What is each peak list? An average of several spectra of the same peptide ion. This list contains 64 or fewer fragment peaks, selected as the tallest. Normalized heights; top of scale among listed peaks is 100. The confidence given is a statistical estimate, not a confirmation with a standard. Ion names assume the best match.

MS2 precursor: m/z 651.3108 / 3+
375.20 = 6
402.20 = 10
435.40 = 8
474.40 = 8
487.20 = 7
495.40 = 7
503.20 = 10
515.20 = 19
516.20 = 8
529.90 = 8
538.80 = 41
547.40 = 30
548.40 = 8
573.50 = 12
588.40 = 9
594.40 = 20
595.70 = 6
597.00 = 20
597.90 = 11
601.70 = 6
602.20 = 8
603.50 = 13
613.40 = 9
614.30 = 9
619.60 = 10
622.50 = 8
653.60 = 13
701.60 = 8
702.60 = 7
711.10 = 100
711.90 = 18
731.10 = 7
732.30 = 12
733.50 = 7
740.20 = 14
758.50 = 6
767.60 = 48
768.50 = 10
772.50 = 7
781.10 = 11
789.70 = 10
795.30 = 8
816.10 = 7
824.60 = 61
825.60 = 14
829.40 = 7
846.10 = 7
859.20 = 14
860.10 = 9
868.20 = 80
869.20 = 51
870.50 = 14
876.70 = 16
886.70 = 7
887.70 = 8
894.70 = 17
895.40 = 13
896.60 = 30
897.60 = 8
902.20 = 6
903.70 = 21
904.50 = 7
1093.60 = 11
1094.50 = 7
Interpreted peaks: y3 (375.20); y5 (603.50); y6 (732.30); y7^2+ (435.40); y9 (1093.60); y9^2+ (547.40); y10^2+ (597.00); y11^2+ (653.60); y12^2+ (711.10); y13^2+ (767.60); y14^2+ (824.60); y15^2+ (868.20); y16^2+ (896.60); b13^2+ (740.20); b14^2+ (789.70); b15^2+ (846.10); b16^2+ (903.70); b5-17 (515.20); b5-17 iso1 (516.20); y9 iso1 (1094.50)
Candidate peptides:
1) C[Carbamidomethyl]GSNIDLVSHHEEVLDK (confidence 0.99)
Modified residues: carbamidomethylation on C1; Molecular formula: C81H130N24O30S; Calculated monoisotopic mass: 1950.9105 Da; Bonds covered: 15 of 16; From protein: Bifunctional glutathionylspermidine synthetase/amidase (gss, P0AES0); Protein positions: 539-555; Organism: Escherichia coli; Order taken from the database: S9-H10

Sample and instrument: The sample originates from Escherichia coli. Fragmentation was done with CID. MS2 resolution: low (0.5 m/z tolerance).